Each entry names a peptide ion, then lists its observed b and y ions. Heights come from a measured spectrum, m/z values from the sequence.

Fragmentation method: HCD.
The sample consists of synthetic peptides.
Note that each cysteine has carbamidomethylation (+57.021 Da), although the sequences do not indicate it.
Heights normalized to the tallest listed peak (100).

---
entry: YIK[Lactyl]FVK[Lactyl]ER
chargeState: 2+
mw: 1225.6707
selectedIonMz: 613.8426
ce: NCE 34
peaks:
  - [175.119, 13, "y1"]
  - [277.155, 5, "b2"]
  - [304.162, 5, "y2"]
  - [475.769, 7, "y6 2+"]
  - [477.271, 12, "b3"]
  - [504.278, 18, "y3"]
  - [532.311, 1, "y7 2+"]
  - [603.346, 31, "y4"]
  - [624.339, 1, "b4"]
  - [750.414, 78, "y5"]
  - [950.531, 100, "y6"]
  - [1063.615, 7, "y7"]

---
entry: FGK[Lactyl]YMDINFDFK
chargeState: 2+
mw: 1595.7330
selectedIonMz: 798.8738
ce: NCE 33
peaks:
  - [147.113, 11, "y1"]
  - [205.097, 6, "b2"]
  - [294.181, 35, "y2"]
  - [405.213, 100, "b3"]
  - [409.208, 17, "y3"]
  - [556.277, 16, "y4"]
  - [568.277, 4, "b4"]
  - [670.320, 22, "y5"]
  - [696.829, 1, "y10 2+"]
  - [699.317, 4, "b5"]
  - [783.404, 21, "y6"]
  - [814.344, 1, "b6"]
  - [898.430, 28, "y7"]
  - [1029.471, 40, "y8"]
  - [1192.534, 42, "y9"]
  - [1392.650, 2, "y10"]
  - [1449.672, 4, "y11"]

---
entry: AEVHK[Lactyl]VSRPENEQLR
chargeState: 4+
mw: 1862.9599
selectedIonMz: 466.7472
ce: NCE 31
peaks:
  - [175.119, 48, "y1"]
  - [201.087, 35, "b2"]
  - [219.111, 1, "b4 2+"]
  - [288.203, 30, "y2"]
  - [300.155, 2, "b3"]
  - [319.169, 1, "b5 2+"]
  - [412.219, 1, "b7 2+"]
  - [416.262, 28, "y3"]
  - [437.214, 3, "b4"]
  - [443.225, 5, "y7 2+"]
  - [522.278, 96, "y12 3+"]
  - [538.796, 2, "b9 2+"]
  - [545.304, 6, "y4"]
  - [555.301, 69, "y13 3+"]
  - [564.791, 52, "y9 2+"]
  - [598.315, 30, "y14 3+"]
  - [603.317, 17, "b10 2+"]
  - [614.326, 65, "y10 2+"]
  - [637.330, 5, "b5"]
  - [659.347, 28, "y5"]
  - [660.339, 32, "b11 2+"]
  - [714.384, 100, "y11 2+"]
  - [724.860, 9, "b12 2+"]
  - [736.399, 3, "b6"]
  - [782.913, 19, "y12 2+"]
  - [788.390, 1, "y6"]
  - [823.431, 1, "b7"]
  - [885.442, 8, "y7"]
  - [979.532, 2, "b8"]

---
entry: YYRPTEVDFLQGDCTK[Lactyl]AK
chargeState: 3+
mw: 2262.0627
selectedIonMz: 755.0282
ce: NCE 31
peaks:
  - [147.113, 86, "y1"]
  - [218.150, 16, "y2"]
  - [260.160, 1, "y4 2+"]
  - [418.266, 22, "y3"]
  - [483.235, 27, "b3"]
  - [512.740, 4, "b8 2+"]
  - [519.314, 13, "y4"]
  - [580.288, 4, "b4"]
  - [586.275, 17, "b9 2+"]
  - [681.336, 6, "b5"]
  - [794.371, 73, "y6"]
  - [810.378, 24, "b6"]
  - [851.393, 18, "y7"]
  - [909.446, 31, "b7"]
  - [968.975, 3, "y16 2+"]
  - [1023.467, 5, "b16 2+"]
  - [1024.473, 100, "b8"]
  - [1171.542, 59, "b9"]
  - [1284.626, 1, "b10"]
  - [1354.631, 18, "y11"]
  - [1412.684, 3, "b11"]
  - [1683.789, 3, "y14"]

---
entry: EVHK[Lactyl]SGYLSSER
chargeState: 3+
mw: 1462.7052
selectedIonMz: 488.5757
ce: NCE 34
peaks:
  - [175.119, 19, "y1"]
  - [196.100, 1, "y3 2+"]
  - [229.118, 1, "b2"]
  - [239.616, 2, "y4 2+"]
  - [296.158, 3, "y5 2+"]
  - [304.162, 8, "y2"]
  - [327.166, 1, "b5 2+"]
  - [366.177, 7, "b3"]
  - [377.690, 1, "y6 2+"]
  - [391.194, 20, "y3"]
  - [406.201, 1, "y7 2+"]
  - [437.209, 2, "b7 2+"]
  - [478.226, 100, "y4"]
  - [537.267, 1, "b9 2+"]
  - [566.293, 8, "b4"]
  - [591.310, 36, "y5"]
  - [618.304, 2, "y10 2+"]
  - [645.304, 3, "b11 2+"]
  - [653.325, 4, "b5"]
  - [710.347, 15, "b6"]
  - [754.373, 4, "y6"]
  - [811.394, 2, "y7"]
  - [873.410, 17, "b7"]
  - [898.427, 2, "y8"]
  - [986.494, 1, "b8"]

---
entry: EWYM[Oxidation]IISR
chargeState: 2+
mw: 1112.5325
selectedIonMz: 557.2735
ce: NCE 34
peaks:
  - [175.119, 100, "y1"]
  - [262.151, 24, "y2"]
  - [316.129, 13, "b2"]
  - [375.235, 19, "y3"]
  - [488.319, 53, "y4"]
  - [635.354, 17, "y5"]
  - [798.418, 16, "y6"]

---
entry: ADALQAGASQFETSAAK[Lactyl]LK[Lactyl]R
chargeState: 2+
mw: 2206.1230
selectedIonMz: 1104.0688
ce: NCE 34
peaks:
  - [175.119, 39, "y1"]
  - [187.071, 14, "b2"]
  - [258.108, 98, "b3"]
  - [371.193, 25, "b4"]
  - [375.235, 22, "y2"]
  - [488.319, 15, "y3"]
  - [499.251, 27, "b5"]
  - [570.288, 18, "b6"]
  - [627.310, 8, "b7"]
  - [688.435, 27, "y4"]
  - [698.347, 13, "b8"]
  - [759.472, 23, "y5"]
  - [830.509, 22, "y6"]
  - [917.541, 29, "y7"]
  - [1018.589, 49, "y8"]
  - [1147.632, 60, "y9"]
  - [1294.700, 80, "y10"]
  - [1422.759, 37, "y11"]
  - [1509.791, 100, "y12"]
  - [1580.828, 29, "y13"]
  - [1637.849, 100, "y14"]
  - [1708.886, 81, "y15"]
  - [1836.945, 17, "y16"]

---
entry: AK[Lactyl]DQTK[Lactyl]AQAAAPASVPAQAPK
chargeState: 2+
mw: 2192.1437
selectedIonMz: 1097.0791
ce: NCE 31
peaks:
  - [147.113, 19, "y1"]
  - [244.166, 21, "y2"]
  - [272.160, 29, "b2"]
  - [315.203, 5, "y3"]
  - [443.261, 4, "y4"]
  - [514.298, 1, "y5"]
  - [611.351, 100, "y6"]
  - [616.294, 21, "b5"]
  - [710.420, 5, "y7"]
  - [797.452, 7, "y8"]
  - [816.410, 13, "b6"]
  - [868.489, 2, "y9"]
  - [887.447, 18, "b7"]
  - [965.541, 96, "y10"]
  - [1015.505, 4, "b8"]
  - [1036.579, 43, "y11"]
  - [1086.543, 19, "b9"]
  - [1107.616, 36, "y12"]
  - [1157.580, 16, "b10"]
  - [1178.653, 25, "y13"]
  - [1228.617, 11, "b11"]
  - [1306.711, 15, "y14"]
  - [1325.670, 1, "b12"]
  - [1377.749, 22, "y15"]
  - [1577.865, 9, "y16"]
  - [1582.807, 1, "b15"]
  - [1678.912, 3, "y17"]